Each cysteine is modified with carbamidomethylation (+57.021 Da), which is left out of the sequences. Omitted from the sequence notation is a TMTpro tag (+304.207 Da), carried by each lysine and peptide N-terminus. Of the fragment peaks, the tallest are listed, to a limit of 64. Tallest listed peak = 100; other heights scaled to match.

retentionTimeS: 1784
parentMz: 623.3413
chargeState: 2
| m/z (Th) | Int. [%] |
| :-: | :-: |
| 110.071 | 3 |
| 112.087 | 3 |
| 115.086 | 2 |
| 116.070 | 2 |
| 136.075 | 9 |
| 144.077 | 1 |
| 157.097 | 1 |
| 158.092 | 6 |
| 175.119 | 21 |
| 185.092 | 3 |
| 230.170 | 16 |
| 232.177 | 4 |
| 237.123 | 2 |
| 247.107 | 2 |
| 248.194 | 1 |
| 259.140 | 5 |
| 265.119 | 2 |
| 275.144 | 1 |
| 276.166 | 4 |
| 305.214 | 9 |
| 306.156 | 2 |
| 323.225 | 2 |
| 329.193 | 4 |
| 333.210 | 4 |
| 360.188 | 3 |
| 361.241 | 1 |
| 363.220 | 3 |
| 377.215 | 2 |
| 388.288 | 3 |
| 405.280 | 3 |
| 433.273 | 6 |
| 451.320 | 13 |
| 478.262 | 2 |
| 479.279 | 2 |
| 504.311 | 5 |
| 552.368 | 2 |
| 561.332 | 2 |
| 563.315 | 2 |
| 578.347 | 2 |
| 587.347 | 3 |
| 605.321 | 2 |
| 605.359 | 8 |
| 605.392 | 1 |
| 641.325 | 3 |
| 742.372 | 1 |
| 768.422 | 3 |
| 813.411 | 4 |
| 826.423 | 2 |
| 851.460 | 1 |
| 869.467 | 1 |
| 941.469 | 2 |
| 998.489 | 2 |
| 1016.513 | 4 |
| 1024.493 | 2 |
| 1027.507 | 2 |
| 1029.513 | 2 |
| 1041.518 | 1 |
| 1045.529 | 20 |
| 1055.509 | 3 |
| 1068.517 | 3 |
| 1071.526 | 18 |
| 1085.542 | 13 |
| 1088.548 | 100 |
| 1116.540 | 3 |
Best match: QATYTTTR [99%]
Modified residues: only the fixed ones
Backbone bonds with an ion: 7 of 7
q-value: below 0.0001
Protein: Mitochondrial 2-oxoglutarate/malate carrier protein (Slc25a11, Q9CR62)
Position in protein: 91-98
Observed mass: 1244.668 Da
Order taken from the database: none
Fragment assignments:
175.119	y1
276.166	y2
377.215	y3
478.262	y4
641.325	y5
742.372	y6
813.411	y7
433.273	b1
504.311	b2
605.359	b3
768.422	b4
869.467	b5
158.092	y1-NH3
259.140	y2-NH3
360.188	y3-NH3
587.347	b3-H2O
851.460	b5-H2O
405.280	a1
112.087	imm(R-NH3)
136.075	imm(Y)
305.214	tag ion

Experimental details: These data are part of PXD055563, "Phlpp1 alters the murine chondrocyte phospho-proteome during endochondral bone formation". The biological source of the sample is Mus musculus. Protein digestion was performed with trypsin. What were the spectra measured on? Orbitrap Fusion Lumos.